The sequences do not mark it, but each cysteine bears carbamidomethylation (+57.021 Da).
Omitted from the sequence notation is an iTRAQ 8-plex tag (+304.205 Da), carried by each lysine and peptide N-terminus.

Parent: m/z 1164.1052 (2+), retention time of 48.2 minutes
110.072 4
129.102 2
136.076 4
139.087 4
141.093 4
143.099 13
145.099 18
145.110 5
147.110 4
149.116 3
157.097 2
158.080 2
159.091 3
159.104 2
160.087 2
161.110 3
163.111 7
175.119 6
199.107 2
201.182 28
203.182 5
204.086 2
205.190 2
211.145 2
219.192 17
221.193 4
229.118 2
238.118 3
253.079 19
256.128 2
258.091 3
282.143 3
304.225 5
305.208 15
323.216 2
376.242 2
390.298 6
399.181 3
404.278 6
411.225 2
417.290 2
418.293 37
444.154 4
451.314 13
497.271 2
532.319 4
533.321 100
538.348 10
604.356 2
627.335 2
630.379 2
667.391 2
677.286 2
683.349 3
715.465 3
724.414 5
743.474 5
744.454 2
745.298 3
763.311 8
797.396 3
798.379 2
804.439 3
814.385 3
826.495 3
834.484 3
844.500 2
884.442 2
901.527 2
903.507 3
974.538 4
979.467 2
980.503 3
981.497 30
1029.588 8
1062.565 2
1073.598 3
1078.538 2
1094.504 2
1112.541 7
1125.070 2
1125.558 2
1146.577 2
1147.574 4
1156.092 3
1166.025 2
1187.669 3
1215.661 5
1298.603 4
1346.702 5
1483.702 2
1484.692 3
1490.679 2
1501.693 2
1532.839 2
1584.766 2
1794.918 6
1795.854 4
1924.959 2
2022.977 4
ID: LDPLTGQWMPCGESK
Match confidence: 99%
Mods: only the fixed ones
Molecular formula: C88[13C]14H163N25[15N]2O30S2
Calculated mass: 2326.1911 Da
Mass error: +2.0 ppm
Explained intensity: 48%
Backbone bonds with an ion: 14 of 14
Protein match: Projectin (C7M84_009914, A0A423T5F8)
Protein's organism: Penaeus vannamei
Stretches of unproven order: none
What each peak is:
451.314: y1
538.348: y2
667.391: y3
724.414: y4
884.442: y5
981.497: y6
1112.541: y7
1298.603: y8
1483.702: y10
1584.766: y11
1794.918: y13
418.293: b1
533.321: b2
630.379: b3
743.474: b4
844.500: b5
901.527: b6
1029.588: b7
1215.661: b8
1346.702: b9
826.495: b5-H2O
390.298: a1
715.465: a4
1187.669: a8
211.145: internal-PL
258.091: internal-PC
444.154: internal-PCGE
497.271: internal-PLTGQ
683.349: internal-PLTGQW
159.091: imm W

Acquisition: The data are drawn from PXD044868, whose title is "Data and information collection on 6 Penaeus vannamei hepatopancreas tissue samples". Material from Penaeus vannamei was analysed. Sample details: material: hepatopancreas; treatment: white spot syndrome virus infection; time: 12 h post infection. Peptides were produced with trypsin as the protease. The data come from Q Exactive HF.